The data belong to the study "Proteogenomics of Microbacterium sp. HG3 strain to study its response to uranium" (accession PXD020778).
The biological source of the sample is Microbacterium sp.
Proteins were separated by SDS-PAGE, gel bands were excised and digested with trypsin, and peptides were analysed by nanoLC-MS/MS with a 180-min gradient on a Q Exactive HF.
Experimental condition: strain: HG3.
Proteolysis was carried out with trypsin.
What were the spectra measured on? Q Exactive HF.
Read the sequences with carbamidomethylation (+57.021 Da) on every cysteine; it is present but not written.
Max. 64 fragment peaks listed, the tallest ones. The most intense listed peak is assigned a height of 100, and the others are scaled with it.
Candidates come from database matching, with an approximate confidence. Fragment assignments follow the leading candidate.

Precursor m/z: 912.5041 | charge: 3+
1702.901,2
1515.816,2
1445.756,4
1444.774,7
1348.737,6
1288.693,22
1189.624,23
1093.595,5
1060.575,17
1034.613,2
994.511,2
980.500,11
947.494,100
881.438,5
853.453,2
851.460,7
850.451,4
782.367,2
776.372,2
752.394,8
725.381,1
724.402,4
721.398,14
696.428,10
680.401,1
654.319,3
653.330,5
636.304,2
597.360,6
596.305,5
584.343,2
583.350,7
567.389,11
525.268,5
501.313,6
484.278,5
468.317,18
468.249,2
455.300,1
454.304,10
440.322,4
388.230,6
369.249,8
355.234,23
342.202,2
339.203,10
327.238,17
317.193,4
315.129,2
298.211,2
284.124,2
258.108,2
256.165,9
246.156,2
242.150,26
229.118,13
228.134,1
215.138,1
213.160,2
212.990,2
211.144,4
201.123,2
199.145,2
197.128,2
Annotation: y2 = 246.156 | y3 = 317.193 | y4 = 388.230 | y5 = 501.313 | y7 = 721.398 | y8 = 850.451 | y9 = 947.494 | y10 = 1060.575 | y11 = 1189.624 | y12 = 1288.693 | y14 = 1444.774 | y15 = 1515.816 | b3 = 242.150 | b4 = 355.234 | b5 = 468.317 | b6 = 567.389 | b7 = 696.428 | b10 = 1034.613 | b14 = 1348.737 | a4 = 327.238 | a5 = 440.322 | internal VV = 199.145 | internal VE-CO = 201.123 | internal PI = 211.144 | internal IV = 213.160 | internal AGV = 228.134 | internal VE = 229.118 | internal AAL = 256.165 | internal GEA = 258.108 | internal PEG = 284.124 | internal ALI = 298.211 | internal QGE = 315.129 | internal PIQ = 339.203 | internal IVE = 342.202 | internal AALI = 369.249 | internal PIQGE = 525.268 | internal PIQGEA = 596.305
Assignment: VAALIVEPIQGEAGVVELPEGYLAAAR 50%; alternatively VAAIIVEPIQGEAGVVELPEGYLAAAR 50%
Leucine and isoleucine cannot be told apart here.
Precursor neutral mass: 2734.490 Da